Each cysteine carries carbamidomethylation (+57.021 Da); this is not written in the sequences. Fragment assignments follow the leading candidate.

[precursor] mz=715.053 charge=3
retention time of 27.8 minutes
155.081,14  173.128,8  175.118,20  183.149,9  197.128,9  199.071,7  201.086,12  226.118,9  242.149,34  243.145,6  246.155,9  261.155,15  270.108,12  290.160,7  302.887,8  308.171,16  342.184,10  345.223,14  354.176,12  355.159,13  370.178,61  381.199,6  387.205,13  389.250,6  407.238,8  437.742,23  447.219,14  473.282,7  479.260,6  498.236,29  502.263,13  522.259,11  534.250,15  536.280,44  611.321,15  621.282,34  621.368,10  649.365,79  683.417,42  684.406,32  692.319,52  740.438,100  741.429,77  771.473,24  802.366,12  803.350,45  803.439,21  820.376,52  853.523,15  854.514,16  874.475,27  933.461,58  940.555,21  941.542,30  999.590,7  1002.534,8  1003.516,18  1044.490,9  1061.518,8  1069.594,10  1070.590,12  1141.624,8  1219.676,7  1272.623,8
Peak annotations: {"y1": 175.118, "y2": 246.155, "y3": 345.223, "y4": 473.282, "y6": 683.417, "y7": 740.438, "y8": 853.523, "y9": 940.555, "y10": 1069.594, "b3": 308.171, "b4": 407.238, "b5": 536.280, "b6": 649.365, "b8": 803.439, "b9": 874.475, "b9^2": 437.742, "b10": 1003.516, "b10^2": 502.263, "b3-H2O": 290.160, "b13-H2O": 1272.623, "a6": 621.368, "internal PGA": 226.118, "internal PGAQ(deam)": 355.159, "internal IHVE": 479.260, "y10+i": 1070.590}
Suggested sequence: GIHVEIPGAQ(deam)AESLGPLQVAR
P(correct): 90%
Modified residues: deamidation on Q10; Elemental formula: C94H155N27O30; Calculated mass: 2142.1433 Da; Share of listed intensity explained: 41%; Order not shown by the fragments: G1-H3, P7-G8, P16-L17

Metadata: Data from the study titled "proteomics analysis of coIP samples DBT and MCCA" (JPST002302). The sample comes from Mus musculus. Proteolytic enzyme: trypsin. Which instrument and fragmentation? Q Exactive and HCD.